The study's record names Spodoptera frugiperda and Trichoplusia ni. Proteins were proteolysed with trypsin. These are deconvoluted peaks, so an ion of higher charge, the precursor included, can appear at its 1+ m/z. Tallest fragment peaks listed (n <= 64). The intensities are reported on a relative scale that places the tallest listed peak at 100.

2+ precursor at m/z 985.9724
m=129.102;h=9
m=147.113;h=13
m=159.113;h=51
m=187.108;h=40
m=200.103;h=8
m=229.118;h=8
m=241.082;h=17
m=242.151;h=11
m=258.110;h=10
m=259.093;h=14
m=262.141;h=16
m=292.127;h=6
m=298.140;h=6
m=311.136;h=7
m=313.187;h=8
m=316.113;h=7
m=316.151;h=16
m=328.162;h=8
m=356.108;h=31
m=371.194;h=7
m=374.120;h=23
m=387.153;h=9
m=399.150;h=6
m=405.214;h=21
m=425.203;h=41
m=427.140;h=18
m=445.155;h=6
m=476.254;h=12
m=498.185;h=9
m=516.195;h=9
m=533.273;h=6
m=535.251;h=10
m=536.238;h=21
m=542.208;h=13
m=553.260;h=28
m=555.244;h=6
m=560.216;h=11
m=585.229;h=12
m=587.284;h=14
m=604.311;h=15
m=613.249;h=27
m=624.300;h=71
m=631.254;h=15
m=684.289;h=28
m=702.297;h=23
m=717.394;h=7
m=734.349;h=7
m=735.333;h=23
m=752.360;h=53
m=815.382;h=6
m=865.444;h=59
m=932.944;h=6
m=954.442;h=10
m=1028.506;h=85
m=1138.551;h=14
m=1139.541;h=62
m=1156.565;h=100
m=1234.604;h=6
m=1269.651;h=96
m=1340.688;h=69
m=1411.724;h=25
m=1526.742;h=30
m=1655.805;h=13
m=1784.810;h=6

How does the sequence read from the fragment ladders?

A precursor at m/z 985.9724 with charge 2+ means a neutral mass of 1969.930 Da.

y series, C-terminal residue first, counted from water plus a proton (19.018):
y1 147.113: +128.095 = K
y2 262.141: +115.028 = D
y3 425.203: +163.062 = Y
y4 553.260: +128.057 = Q
y5 624.300: +71.040 = A
y6 752.360: +128.060 = Q
y7 865.444: +113.084 = L/I
y8 1028.506: +163.062 = Y
y9 1156.565: +128.059 = Q
y10 1269.651: +113.086 = L/I
y11 1340.688: +71.037 = A
y12 1411.724: +71.036 = A
y13 1526.742: +115.018 = D
Last y ion to whole peptide (MH+): 444.20 = a gap (residues unknown)

Beginning at a proton (1.007), read the b ions from the N-terminus:
b2 187.108: +186.101 = a gap that could be S + V
b3 316.151: +129.043 = E
b5 560.216: +244.065 = a gap that could be D + E
b6 631.254: +71.038 = A
b7 702.297: +71.043 = A
b8 815.382: +113.085 = L/I

Given the precursor mass, the b ion at 316.151 and the y ion at 1526.742 break bonds that are 129.05 apart: E

From these steps alone: <gap 186.101>EEDAALQYLQAQYDK. Read L as L or I.

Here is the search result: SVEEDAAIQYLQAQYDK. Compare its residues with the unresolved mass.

186.101 = SV (calculated 186.100)
Calculated mass 1969.927 Da; observed 1969.930 Da.

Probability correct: 99%
Peak labels: y1-H2O (129.102); y1 (147.113); a2 (159.113); b2 (187.108); internal-QA (200.103); internal-VE (229.118); internal-EE-H2O (241.082); internal-IQ (242.151); internal-DAA (258.110); internal-EE (259.093); y2 (262.141); internal-QY (292.127); b3-H2O (298.140); internal-AIQ (313.187); internal-EDA (316.113); b3 (316.151); internal-QAQ (328.162); internal-EED-H2O (356.108); internal-DAAI (371.194); internal-EED (374.120); internal-EDAA (387.153); internal-IQY (405.214); y3 (425.203); internal-EEDA (445.155); internal-AIQY (476.254); internal-QYLQ (533.273); y4-H2O (535.251); y4-NH3 (536.238); b5-H2O (542.208); y4 (553.260); b5 (560.216); b6-H2O (613.249); y5 (624.300); b6 (631.254); b7-H2O (684.289); b7 (702.297); y6-H2O (734.349); y6-NH3 (735.333); y6 (752.360); b8 (815.382); y7 (865.444); y8 (1028.506); y9-H2O (1138.551); y9-NH3 (1139.541); y9 (1156.565); y10 (1269.651); y11 (1340.688); y12 (1411.724); y13 (1526.742); y14 (1655.805)